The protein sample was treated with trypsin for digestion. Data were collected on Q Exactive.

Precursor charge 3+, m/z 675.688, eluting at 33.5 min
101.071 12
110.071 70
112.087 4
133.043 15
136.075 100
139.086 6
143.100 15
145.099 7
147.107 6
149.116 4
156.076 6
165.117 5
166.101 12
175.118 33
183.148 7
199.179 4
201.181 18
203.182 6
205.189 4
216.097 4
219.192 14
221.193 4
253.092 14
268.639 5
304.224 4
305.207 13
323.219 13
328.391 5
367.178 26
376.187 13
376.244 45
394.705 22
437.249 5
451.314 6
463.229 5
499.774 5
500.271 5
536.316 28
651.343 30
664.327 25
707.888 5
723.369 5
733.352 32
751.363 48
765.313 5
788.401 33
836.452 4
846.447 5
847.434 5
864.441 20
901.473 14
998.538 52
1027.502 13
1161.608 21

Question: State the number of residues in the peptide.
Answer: It has 14 residues.

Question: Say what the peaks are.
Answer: 101.071 [Imm-Q], 110.071 [Imm-H], 112.087 [Imm-R-NH3], 133.043 [Imm-C(cam)], 136.075 [Imm-Y], 175.118 [y1], 216.097 [internal-QS], 253.092 [internal-HD], 376.244 [b1], 394.705 [y6^2+], 437.249 [y3], 463.229 [internal-PLHD], 499.774 [y8^2+], 500.271 [y8^2+ isotope], 536.316 [y4], 651.343 [y5], 664.327 [b3], 723.369 [a4], 733.352 [b4-H2O], 751.363 [b4], 788.401 [y6], 836.452 [a5], 846.447 [b5-H2O], 847.434 [b5-NH3], 864.441 [b5], 901.473 [y7], 998.538 [y8], 1027.502 [b6], 1161.608 [y9]

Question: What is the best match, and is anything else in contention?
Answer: (itraq8)-AC(cam)QSIYPLHDVYVR (confidence 99%)

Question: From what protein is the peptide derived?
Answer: 40s ribosomal protein S3A (rps3a, A0AA51NNG5), residues 200 to 213.

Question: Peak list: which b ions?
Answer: b1, b3, b4, b5 and b6.

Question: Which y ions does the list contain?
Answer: y1, y3, y4, y5, y6, y7, y8 and y9.